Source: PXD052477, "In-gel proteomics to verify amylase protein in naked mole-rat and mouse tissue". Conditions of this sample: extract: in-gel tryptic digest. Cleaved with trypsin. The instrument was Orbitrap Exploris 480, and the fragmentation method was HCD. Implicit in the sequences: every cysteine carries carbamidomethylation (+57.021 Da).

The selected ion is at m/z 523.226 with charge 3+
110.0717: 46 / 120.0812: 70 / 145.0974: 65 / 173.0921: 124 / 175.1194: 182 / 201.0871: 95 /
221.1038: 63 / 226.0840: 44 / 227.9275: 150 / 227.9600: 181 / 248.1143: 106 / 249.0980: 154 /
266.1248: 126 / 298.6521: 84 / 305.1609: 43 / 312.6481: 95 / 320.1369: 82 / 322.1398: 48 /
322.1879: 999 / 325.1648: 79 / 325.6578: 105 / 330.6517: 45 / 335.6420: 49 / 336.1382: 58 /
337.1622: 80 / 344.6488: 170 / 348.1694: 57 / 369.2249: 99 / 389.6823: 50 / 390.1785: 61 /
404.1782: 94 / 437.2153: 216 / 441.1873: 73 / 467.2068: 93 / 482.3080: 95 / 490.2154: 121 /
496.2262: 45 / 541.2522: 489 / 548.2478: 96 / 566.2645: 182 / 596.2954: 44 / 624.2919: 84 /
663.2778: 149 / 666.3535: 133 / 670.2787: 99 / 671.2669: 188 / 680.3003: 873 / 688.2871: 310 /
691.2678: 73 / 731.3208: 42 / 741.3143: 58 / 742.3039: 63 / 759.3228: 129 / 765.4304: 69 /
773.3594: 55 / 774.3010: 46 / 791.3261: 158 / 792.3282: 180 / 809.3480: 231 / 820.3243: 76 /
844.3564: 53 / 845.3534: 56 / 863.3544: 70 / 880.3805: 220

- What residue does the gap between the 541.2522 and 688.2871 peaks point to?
  Taking the difference yields 147.0349, in agreement with methionine (M) with oxidation, residue mass 147.0354.

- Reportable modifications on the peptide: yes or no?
  Yes, list oxidation on M6.

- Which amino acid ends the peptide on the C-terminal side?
  Arginine, written R.

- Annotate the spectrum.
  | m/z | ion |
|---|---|
| 110.0717 | imm H |
| 120.0812 | imm F |
| 173.0921 | int. AE-CO |
| 175.1194 | y1 |
| 201.0871 | int. AE |
| 248.1143 | b2-H2O |
| 249.0980 | b2-NH3 |
| 266.1248 | b2 |
| 305.1609 | y2-NH3 |
| 320.1369 | b3-NH3 |
| 322.1879 | y2 |
| 335.6420 | b6-H2O²⁺ |
| 336.1382 | b6-NH3²⁺ |
| 337.1622 | b3 |
| 344.6488 | b6²⁺ |
| 437.2153 | y3 |
| 467.2068 | b4-NH3 |
| 541.2522 | b5 |
| 548.2478 | y4-H2O |
| 624.2919 | b6-CH4SO |
| 663.2778 | y5-NH3 |
| 670.2787 | b6-H2O |
| 671.2669 | b6-NH3 |
| 680.3003 | y5 |
| 688.2871 | b6 |
| 741.3143 | b7-H2O |
| 742.3039 | b7-NH3 |
| 759.3228 | b7 |
| 791.3261 | y6-H2O |
| 809.3480 | y6 |
| 863.3544 | y7-NH3 |
| 880.3805 | y7 |

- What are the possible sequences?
  QHAFGM(+15.99)AENEDFR [firm]

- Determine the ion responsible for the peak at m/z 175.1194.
  You are looking at y1 at m/z 175.1194, which corresponds to the last residue (R), charge 1+.